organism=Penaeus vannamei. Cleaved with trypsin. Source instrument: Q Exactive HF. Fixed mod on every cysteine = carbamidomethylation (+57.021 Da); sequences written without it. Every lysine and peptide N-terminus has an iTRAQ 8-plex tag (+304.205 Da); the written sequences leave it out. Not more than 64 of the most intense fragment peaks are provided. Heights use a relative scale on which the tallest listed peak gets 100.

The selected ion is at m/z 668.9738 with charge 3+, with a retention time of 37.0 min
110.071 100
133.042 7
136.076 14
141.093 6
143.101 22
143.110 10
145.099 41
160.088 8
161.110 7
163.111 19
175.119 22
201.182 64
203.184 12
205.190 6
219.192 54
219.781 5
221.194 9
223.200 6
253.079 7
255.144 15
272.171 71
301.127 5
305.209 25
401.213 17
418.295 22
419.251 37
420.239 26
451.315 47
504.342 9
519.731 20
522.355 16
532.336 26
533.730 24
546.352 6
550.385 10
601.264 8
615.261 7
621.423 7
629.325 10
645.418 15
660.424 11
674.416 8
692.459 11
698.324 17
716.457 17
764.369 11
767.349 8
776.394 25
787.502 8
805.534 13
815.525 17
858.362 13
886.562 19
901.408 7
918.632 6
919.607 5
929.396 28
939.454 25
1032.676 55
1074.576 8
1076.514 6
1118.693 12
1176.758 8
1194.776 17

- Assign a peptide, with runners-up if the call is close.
  DYDCAHYFIDEPR (0.99)

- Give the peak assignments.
    110.071 imm(H)
  272.171 y_2
  929.396 b_5
  420.239 b_1
  939.454 y_7
  776.394 y_6
  533.730 b_6^2
  175.119 y_1
  698.324 b_3
  401.213 y_3
  255.144 y_2-NH3
  136.076 imm(Y)
  858.362 b_4
  629.325 y_5
  133.042 imm(C(cam))
  615.261 b_7^2
  1076.514 y_8

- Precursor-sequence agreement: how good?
  The theoretical m/z is 668.9736, which gives an error of +0.3 ppm.

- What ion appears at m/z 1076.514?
  The ion y_8 accounts for m/z 1076.514: the last 8 residues (HYFIDEPR), charge 1+.

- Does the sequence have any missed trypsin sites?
  None were missed.

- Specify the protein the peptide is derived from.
  Putative SLIT-ROBO Rho GTPase-activating protein 1-like isoform X3 (C7M84_015657, A0A423SQ28), residues 434 to 446.